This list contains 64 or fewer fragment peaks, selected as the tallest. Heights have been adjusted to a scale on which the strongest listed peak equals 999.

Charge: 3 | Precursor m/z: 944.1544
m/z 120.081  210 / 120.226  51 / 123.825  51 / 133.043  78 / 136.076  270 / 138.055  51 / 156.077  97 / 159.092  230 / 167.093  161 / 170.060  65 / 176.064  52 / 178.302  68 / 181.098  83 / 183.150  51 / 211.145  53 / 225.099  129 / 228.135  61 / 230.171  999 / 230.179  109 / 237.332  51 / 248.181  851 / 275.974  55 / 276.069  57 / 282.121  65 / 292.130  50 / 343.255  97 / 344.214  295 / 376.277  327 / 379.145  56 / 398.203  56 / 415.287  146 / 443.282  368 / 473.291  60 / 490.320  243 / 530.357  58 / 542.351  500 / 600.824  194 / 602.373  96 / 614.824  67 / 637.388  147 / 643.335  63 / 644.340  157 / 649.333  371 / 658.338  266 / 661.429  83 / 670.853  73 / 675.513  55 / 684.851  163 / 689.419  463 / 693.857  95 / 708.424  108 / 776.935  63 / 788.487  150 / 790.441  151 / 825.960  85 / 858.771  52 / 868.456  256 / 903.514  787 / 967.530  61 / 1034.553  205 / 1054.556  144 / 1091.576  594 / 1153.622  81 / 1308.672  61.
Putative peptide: (+229.16)-NVVFVDMGHSAYQVSVC(+57.02)AFNK(+229.16)
Reliability: 99%
Modifications: a TMT 6/10/11-plex tag on the N-terminus, carbamidomethylation on C17 and a TMT 6/10/11-plex tag on K21
Formula: C121[13C]8H198N30[15N]2O35S2
Precursor mass error: +2.3 ppm
Explained intensity: 70%
Cleavages seen: 19 of 20
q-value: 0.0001
From protein: Heat shock 70 kDa protein 4 (Hspa4, Q61316)
Protein positions: 197-217
Matched peaks:
imm(F): 120.081
imm(C(cam)): 133.043
imm(Y): 136.076
int HS: 225.099
int QV: 228.135
intact tag: 230.171
int GHS: 282.121
int YQ: 292.130
b1: 344.214
y1: 376.277
int C(+57.02)AF: 379.145
a2: 415.287
b2: 443.282
y2-NH3: 473.291
y2: 490.320
b3: 542.351
b9++: 614.824
y3: 637.388
b10-H2O++: 649.333
b10++: 658.338
a4: 661.429
b11-H2O++: 684.851
b4: 689.419
b11++: 693.857
y4: 708.424
b5: 788.487
y5: 868.456
b6: 903.514
y6: 967.530
b7: 1034.553
y7: 1054.556
b8: 1091.576
y8: 1153.622

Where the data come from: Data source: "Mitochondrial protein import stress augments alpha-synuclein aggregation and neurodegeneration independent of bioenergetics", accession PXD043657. The biological source of the sample is Mus musculus. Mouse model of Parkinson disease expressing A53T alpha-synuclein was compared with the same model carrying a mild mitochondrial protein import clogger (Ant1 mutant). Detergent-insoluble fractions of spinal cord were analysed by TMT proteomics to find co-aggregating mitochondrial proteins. Sample conditions: material: spinal cord, Triton X-100 insoluble fraction; extract: 0.5% Triton X-100 insoluble fraction. enzyme=trypsin. Instrument for these spectra: Orbitrap Fusion Lumos.